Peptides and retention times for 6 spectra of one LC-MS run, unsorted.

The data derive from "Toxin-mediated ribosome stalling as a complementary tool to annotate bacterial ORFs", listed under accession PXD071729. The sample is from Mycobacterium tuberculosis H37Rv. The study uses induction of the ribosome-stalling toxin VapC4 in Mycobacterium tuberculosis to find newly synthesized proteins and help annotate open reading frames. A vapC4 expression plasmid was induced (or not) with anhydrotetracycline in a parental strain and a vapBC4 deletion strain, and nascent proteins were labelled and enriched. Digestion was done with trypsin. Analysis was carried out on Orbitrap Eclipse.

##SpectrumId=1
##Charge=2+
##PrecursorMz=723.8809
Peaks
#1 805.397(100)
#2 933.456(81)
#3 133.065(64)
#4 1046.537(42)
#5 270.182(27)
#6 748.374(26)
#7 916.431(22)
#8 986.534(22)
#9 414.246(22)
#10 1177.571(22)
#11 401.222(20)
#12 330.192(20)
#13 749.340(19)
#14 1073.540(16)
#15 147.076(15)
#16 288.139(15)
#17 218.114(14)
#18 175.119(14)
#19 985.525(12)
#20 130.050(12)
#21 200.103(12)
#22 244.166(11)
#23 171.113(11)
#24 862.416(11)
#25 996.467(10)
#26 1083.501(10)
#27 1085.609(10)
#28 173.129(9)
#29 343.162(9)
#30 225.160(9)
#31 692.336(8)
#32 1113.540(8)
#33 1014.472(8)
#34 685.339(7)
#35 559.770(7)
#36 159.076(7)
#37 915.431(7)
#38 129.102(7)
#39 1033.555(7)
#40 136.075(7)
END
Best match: IGVMLQGGGGYPAAR (near certain, 99%)
Assignments: 136.08 (immonium Y); 171.11 (b_2); 175.12 (y_1); 270.18 (b_3); 288.14 (int GVM); 401.22 (b_4); 414.25 (y_4); 748.37 (y_8); 805.40 (y_9); 916.43 (y_10-NH3); 933.46 (y_10); 1046.54 (y_11); 1113.54 (b_12-NH3); 1177.57 (y_12)
RT: 75.1 min

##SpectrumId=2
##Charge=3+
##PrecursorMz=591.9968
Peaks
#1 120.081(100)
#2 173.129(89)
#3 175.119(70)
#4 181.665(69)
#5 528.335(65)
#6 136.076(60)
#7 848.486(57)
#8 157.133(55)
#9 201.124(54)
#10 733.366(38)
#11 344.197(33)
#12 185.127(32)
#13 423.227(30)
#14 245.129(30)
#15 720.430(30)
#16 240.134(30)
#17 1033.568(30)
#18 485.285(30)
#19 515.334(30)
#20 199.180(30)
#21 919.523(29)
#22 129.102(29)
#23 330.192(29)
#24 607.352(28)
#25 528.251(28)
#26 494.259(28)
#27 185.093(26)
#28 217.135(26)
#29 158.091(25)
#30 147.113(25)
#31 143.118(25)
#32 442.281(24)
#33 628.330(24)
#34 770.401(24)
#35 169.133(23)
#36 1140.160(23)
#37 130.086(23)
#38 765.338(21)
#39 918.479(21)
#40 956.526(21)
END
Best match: SLAADGIINAGALIAFEK (near certain, 99%)
Assignments: 120.08 (immonium F); 129.10 (y_1-H2O); 130.09 (y_1-NH3); 147.11 (y_1); 173.13 (a_2); 201.12 (b_2); 423.23 (y_3); 494.26 (y_4); 607.35 (y_5); 628.33 (b_7); 720.43 (y_6); 848.49 (y_8); 919.52 (y_9); 1033.57 (y_10)
RT: 112.0 min

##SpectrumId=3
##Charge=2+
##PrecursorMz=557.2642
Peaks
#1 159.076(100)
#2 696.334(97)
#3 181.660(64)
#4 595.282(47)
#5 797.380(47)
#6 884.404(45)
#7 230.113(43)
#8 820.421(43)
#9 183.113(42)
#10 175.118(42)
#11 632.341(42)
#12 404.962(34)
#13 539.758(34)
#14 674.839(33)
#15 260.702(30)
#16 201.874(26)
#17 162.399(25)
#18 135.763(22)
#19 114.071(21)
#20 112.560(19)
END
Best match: TGASTTTATM(+15.99)R (near certain, 99%)
Assignments: 159.08 (b_2); 175.12 (y_1); 230.11 (b_3); 595.28 (y_5); 696.33 (y_6); 797.38 (y_7); 884.40 (y_8)
RT: 18.6 min

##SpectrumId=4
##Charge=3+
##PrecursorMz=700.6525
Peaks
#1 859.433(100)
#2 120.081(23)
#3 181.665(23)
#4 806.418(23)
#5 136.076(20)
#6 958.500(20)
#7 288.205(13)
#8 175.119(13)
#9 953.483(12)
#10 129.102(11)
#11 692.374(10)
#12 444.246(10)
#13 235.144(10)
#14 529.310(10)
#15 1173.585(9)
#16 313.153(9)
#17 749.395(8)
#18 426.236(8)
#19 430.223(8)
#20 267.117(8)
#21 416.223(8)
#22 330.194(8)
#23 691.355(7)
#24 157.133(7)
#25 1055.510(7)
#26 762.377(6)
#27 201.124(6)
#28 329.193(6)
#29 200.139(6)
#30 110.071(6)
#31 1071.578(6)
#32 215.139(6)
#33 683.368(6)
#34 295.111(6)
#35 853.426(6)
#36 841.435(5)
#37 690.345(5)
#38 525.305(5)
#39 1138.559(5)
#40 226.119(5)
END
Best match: MYYSVSDTAEFGGYLSGPR (near certain, 99%)
Assignments: 120.08 (immonium F); 136.08 (immonium Y); 175.12 (y_1); 267.12 (a_2); 295.11 (b_2); 329.19 (y_3); 416.22 (y_4); 529.31 (y_5); 692.37 (y_6); 749.40 (y_7); 806.42 (y_8); 953.48 (y_9)
Probable co-eluting peptide: TGATLVPPFDDLR, charge 2, m/z 701.37; its peaks: 288.21 (y_2); 444.25 (b_5); 762.38 (y_6); 859.43 (y_7); 958.50 (y_8); 1071.58 (y_9)
RT: 98.0 min

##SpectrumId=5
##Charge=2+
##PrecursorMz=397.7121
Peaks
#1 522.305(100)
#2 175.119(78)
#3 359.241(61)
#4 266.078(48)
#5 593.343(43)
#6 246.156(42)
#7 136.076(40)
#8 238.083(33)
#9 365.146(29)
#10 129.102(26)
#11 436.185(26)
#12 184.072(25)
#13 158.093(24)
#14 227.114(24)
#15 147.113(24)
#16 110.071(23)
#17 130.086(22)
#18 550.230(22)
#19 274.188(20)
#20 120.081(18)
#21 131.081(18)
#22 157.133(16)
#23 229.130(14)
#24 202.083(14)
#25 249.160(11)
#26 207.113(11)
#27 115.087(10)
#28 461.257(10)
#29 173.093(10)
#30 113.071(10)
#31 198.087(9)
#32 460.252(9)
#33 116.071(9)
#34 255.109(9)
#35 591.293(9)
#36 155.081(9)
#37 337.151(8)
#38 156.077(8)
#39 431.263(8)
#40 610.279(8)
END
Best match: GGSAYLAR (near certain, 99%)
Assignments: 136.08 (immonium Y); 158.09 (y_1-NH3); 175.12 (y_1); 184.07 (b_3-H2O); 202.08 (b_3); 229.13 (y_2-NH3); 246.16 (y_2); 255.11 (b_4-H2O); 359.24 (y_3); 436.19 (b_5); 522.31 (y_4); 593.34 (y_5)
RT: 32.2 min

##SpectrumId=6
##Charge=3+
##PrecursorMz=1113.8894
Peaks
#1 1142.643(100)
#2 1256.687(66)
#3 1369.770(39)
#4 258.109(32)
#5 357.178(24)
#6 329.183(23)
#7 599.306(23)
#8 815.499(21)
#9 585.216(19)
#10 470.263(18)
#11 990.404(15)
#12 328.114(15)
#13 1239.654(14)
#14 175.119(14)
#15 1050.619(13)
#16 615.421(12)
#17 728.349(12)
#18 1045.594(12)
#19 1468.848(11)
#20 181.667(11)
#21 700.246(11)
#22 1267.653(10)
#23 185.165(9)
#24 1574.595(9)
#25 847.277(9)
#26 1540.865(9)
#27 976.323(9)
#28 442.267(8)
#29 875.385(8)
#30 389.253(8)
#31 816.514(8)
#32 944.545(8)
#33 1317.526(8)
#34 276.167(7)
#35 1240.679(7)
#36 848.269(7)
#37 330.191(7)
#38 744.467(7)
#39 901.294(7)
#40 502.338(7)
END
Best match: AADVLEEM(+15.99)DPDDAADLLAVLNPTEAELLLTR (near certain, 99%)
Assignments: 175.12 (y_1); 258.11 (b_3); 276.17 (y_2); 328.11 (int DPD); 329.18 (a_4); 357.18 (b_4); 389.25 (y_3); 442.27 (a_5); 470.26 (b_5); 502.34 (y_4); 585.22 (int PDDAAD); 599.31 (b_6); 615.42 (y_5); 728.35 (b_7); 744.47 (y_6); 815.50 (y_7); 875.39 (b_8); 944.55 (y_8); 990.40 (b_9); 1045.59 (y_9); 1142.64 (y_10); 1239.65 (y_11-NH3); 1256.69 (y_11); 1317.53 (b_12); 1369.77 (y_12); 1468.85 (y_13)
RT: 127.0 min